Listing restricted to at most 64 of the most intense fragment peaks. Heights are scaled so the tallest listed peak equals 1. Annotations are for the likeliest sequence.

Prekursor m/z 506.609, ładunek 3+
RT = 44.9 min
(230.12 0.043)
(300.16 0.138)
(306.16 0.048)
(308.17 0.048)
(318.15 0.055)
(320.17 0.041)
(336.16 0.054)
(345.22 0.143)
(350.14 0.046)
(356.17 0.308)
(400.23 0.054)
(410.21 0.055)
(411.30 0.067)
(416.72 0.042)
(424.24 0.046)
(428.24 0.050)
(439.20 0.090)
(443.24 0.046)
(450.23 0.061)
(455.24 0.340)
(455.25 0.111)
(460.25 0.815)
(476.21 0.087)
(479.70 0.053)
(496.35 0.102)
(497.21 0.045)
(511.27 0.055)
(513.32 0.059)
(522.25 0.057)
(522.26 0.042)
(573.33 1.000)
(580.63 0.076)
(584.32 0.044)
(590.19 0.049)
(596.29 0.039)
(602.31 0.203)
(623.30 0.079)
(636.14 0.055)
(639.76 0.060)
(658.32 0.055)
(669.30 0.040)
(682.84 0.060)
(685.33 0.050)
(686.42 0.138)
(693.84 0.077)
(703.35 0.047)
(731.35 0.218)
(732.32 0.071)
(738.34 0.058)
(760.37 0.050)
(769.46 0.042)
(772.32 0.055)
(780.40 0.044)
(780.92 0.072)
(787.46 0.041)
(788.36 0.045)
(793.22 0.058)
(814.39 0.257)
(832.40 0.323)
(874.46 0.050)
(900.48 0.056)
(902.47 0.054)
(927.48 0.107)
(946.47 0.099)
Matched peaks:
y3 +AVR	345.22
y4 +D	460.25
y5 +L	573.33
y6 +L	686.42
y7 +T	787.46
b3 +FAH	356.17
b4 +V	455.24
b5 +F	602.31
b6 +E	731.35
b7 +T	832.40
y7-H2O	769.46
b7-H2O	814.39
b8-H2O	927.48
a6	703.35
int(LDA)	300.16
Proposed sequence: FAHVFETLLDAVR
Match probability: 0.99
Also possible: none close
Formula: C71H108N18O19 | Share of listed intensity explained: 59% | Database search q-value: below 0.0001 | Source protein: Chemotaxis protein CheA (cheAI, A0A0H3C5E9) | Protein positions: 64-76 | Precursor neutral mass: 1516.805 Da

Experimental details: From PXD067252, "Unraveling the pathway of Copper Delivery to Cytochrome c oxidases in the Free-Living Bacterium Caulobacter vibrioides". In terms of species, the sample is from Caulobacter vibrioides NA1000. The sample: strain: NA1000; material: whole cells. Digestion was done with trypsin. Run on timsTOF Pro.